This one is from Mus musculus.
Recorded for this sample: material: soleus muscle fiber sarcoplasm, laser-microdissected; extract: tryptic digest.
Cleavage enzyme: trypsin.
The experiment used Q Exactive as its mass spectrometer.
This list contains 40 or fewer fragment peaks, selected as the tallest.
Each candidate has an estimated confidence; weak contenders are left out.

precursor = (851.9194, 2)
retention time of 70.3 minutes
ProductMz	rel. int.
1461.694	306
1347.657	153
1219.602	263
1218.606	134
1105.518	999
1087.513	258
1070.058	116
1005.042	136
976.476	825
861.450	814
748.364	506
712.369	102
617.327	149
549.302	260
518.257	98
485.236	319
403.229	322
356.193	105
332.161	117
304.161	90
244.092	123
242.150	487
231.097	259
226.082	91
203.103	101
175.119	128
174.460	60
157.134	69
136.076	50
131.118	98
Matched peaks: y1 (175.119), y2 (304.161), y3 (403.229), y4 (518.257), y5 (617.327), y6 (748.364), y7 (861.450), y8 (976.476), y9 (1105.518), y10 (1218.606), y11 (1347.657), y12 (1461.694), b2 (242.150), b3 (356.193), b4 (485.236), y9-H2O (1087.513), int NE-H2O (226.082), int NE (244.092)
Proposed peptides:
- LQNEIEDLMVDVER (confidence 0.99)
Modifications: none | Error: -0.1 ppm | Intensity explained: 78% | Cleavages seen: 12 of 13 | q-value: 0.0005